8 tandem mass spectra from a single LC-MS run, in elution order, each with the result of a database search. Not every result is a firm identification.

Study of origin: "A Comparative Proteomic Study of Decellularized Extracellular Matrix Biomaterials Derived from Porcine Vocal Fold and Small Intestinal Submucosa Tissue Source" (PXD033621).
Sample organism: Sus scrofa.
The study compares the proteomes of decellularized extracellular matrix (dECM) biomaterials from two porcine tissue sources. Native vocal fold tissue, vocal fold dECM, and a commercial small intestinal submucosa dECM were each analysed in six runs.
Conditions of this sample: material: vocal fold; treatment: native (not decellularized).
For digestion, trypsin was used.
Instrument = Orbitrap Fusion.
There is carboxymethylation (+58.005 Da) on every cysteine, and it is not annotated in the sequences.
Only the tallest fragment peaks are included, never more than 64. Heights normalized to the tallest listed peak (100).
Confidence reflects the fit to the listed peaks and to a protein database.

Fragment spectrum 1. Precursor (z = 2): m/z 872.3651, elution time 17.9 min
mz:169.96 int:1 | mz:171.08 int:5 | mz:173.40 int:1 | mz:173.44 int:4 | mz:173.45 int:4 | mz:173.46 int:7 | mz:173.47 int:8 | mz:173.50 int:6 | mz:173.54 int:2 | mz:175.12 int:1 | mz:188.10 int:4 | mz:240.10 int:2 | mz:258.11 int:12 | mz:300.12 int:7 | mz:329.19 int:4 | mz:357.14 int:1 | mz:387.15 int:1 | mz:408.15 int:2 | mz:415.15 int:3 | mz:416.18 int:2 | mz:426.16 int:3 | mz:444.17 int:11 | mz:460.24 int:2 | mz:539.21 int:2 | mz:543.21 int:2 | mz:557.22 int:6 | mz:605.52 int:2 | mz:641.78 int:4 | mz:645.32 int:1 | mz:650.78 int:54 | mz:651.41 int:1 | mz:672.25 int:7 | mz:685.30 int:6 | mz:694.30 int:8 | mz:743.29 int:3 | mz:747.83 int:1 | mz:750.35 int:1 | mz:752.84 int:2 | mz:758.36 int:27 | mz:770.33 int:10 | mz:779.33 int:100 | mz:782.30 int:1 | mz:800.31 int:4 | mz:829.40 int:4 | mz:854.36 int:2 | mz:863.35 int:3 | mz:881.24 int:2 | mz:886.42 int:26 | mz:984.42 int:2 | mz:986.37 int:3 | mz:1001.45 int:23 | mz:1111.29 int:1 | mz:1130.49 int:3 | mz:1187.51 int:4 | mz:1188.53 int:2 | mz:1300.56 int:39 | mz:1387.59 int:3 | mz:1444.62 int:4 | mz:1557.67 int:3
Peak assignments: no ion series assigned
Proposed peptide: no peptide assigned

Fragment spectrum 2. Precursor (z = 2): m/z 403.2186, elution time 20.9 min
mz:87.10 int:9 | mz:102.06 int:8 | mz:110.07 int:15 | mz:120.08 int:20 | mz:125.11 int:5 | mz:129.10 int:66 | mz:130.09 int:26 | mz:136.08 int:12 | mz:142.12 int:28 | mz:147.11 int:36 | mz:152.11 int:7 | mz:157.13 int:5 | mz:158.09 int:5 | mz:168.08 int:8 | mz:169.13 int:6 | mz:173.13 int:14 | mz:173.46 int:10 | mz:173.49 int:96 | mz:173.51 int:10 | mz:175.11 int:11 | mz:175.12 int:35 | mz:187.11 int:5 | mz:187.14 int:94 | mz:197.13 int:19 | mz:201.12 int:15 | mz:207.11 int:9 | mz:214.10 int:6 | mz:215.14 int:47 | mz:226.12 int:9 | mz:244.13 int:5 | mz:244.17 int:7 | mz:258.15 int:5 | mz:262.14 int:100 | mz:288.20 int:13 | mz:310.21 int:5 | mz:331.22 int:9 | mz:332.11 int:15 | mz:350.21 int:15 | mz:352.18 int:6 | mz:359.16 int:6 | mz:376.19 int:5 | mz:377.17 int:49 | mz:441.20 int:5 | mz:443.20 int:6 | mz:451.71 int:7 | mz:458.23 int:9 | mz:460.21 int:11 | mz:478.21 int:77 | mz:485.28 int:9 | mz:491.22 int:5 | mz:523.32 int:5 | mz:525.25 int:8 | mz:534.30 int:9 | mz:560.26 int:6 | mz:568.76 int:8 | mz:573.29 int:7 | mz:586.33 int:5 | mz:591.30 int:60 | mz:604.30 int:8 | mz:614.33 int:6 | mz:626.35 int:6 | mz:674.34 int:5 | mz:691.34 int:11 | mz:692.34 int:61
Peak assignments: {"147.11": "y1", "262.14": "y2", "591.30": "y5", "692.34": "y6", "215.14": "b2", "129.10": "y1-H2O", "130.09": "y1-NH3", "244.13": "y2-H2O", "573.29": "y5-H2O", "674.34": "y6-H2O", "197.13": "b2-H2O", "187.14": "a2", "102.06": "Imm-E"}
Proposed peptide: LTSELDK
Match probability: 60%
Runners-up: none

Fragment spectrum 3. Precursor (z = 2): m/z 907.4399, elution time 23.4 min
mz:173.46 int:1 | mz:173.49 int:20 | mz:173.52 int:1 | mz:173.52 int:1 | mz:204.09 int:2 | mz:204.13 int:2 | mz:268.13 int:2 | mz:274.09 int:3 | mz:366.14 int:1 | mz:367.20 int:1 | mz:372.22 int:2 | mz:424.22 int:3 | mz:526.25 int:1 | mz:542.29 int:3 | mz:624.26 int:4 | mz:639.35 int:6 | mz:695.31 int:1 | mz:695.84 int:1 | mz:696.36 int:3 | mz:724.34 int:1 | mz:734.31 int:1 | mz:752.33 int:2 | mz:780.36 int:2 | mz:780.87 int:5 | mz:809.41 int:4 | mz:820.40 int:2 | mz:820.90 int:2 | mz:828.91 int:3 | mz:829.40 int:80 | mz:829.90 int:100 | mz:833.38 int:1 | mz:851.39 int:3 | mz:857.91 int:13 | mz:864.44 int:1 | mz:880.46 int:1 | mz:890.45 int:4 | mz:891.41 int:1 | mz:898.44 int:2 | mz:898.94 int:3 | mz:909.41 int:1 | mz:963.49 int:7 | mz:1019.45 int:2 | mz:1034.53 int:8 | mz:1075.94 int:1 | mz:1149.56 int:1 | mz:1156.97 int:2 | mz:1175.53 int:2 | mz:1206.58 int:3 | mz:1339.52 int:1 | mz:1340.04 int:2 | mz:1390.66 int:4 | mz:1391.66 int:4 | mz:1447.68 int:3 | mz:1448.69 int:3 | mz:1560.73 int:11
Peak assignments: no ion series assigned
Proposed peptide: unknown

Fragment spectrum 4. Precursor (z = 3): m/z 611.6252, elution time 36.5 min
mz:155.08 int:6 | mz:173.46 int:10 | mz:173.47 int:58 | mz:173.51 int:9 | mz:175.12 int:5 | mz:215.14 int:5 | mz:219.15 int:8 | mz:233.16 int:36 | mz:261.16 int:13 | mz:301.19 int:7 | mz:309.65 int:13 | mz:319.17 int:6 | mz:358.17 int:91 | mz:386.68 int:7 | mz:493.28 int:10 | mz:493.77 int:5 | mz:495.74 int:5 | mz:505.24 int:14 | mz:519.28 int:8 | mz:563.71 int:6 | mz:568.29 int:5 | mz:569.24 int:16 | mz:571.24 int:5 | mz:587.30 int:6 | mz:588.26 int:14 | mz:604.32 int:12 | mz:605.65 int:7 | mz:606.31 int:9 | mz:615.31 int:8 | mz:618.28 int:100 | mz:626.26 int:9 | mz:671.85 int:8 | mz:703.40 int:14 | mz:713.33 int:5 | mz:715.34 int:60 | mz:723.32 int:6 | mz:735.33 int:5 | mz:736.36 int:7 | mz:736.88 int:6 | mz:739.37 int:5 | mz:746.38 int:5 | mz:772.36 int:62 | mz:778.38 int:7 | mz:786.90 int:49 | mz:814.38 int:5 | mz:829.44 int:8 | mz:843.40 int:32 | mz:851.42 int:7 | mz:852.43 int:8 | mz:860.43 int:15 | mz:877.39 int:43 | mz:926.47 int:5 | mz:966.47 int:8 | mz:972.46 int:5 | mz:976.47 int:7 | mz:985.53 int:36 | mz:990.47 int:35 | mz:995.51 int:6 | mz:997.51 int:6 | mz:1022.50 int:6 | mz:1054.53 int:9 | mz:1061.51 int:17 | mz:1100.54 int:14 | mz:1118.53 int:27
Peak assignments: no ion series assigned
Proposed peptide: unassigned

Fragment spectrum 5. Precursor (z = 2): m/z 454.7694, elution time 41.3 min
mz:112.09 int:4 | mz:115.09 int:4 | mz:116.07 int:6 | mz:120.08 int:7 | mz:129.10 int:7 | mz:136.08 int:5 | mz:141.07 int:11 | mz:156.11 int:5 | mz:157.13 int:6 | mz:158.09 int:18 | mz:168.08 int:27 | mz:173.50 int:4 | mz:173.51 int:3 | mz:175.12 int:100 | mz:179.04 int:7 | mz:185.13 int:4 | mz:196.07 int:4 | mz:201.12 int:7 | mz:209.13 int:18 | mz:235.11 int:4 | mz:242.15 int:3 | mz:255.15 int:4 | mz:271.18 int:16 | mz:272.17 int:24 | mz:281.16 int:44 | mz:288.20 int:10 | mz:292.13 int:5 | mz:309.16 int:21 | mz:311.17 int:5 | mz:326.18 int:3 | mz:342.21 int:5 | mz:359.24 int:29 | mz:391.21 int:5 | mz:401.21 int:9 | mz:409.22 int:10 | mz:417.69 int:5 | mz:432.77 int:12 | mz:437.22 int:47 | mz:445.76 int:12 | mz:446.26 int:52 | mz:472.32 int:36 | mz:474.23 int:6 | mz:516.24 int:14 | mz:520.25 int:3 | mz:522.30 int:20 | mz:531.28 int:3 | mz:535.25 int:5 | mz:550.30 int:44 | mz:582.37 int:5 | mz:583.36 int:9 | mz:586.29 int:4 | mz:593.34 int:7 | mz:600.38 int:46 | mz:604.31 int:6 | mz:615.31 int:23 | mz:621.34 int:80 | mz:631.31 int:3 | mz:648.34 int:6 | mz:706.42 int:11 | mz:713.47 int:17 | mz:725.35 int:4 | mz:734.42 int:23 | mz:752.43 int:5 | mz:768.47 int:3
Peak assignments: no ion series assigned
Proposed peptide: none found

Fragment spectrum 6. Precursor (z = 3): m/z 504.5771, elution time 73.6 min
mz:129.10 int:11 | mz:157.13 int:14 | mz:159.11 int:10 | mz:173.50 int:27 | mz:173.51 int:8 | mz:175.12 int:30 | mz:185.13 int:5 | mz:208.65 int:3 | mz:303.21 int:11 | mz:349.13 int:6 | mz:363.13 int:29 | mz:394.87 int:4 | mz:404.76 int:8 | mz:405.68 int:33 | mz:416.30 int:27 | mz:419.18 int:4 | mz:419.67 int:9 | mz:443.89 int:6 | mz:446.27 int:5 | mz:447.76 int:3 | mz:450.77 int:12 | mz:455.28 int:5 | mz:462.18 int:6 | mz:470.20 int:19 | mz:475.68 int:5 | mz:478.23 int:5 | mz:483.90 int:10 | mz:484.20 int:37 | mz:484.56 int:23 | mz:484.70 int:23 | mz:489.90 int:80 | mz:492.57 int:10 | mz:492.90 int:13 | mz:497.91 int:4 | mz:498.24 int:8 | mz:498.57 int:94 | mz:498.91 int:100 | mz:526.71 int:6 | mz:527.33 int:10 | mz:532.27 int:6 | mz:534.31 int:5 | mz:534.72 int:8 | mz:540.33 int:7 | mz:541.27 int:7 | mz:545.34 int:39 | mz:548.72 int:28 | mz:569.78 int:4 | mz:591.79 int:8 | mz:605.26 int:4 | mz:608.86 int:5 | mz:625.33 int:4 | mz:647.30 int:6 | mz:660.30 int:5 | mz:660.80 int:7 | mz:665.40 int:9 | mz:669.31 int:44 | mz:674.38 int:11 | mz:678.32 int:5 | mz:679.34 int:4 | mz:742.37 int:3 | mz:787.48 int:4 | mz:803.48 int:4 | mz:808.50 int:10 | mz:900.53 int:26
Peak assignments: no ion series assigned
Proposed peptide: no confident match

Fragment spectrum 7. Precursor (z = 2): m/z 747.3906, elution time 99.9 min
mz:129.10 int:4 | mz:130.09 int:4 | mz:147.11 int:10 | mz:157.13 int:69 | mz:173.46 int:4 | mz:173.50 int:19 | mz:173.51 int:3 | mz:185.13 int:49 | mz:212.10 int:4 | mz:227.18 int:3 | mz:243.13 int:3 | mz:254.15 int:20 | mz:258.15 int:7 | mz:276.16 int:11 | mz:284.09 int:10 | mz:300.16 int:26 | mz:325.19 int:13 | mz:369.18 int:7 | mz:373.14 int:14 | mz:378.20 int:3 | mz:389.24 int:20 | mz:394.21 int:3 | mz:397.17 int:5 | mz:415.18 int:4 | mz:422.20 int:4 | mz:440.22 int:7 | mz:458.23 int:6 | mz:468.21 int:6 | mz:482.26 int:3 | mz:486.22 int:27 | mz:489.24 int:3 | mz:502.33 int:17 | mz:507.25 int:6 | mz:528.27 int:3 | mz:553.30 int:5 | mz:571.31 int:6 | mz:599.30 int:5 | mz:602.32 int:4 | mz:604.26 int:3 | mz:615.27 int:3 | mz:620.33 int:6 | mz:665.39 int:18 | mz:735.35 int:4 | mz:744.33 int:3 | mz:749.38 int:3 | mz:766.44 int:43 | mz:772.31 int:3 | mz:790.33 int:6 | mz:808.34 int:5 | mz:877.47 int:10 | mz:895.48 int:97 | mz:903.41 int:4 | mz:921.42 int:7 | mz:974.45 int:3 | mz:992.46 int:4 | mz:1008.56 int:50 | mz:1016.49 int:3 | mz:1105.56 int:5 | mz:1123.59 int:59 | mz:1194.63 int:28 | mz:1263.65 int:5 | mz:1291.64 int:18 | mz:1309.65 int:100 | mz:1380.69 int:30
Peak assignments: no ion series assigned
Proposed peptide: no confident match

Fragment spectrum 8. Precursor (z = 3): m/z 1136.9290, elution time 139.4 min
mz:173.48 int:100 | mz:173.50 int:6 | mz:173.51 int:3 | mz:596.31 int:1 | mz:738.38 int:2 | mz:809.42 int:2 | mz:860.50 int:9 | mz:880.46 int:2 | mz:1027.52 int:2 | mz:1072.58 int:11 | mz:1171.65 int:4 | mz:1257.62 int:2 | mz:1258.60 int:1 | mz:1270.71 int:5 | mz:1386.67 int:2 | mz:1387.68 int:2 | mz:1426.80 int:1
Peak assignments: no ion series assigned
Proposed peptide: no confident match
Part of the spectrum fits: ALQDPNVAAFMVEPIQGEAGVVVPDPGYLVGVR, charge 3, m/z 1136.59; its peaks: b7 738.38, b8 809.42, y8 860.50, b9 880.46, b10 1027.52, y10 1072.58, y11 1171.65, b12 1257.62, y12 1270.71, b13 1386.67, y14 1426.80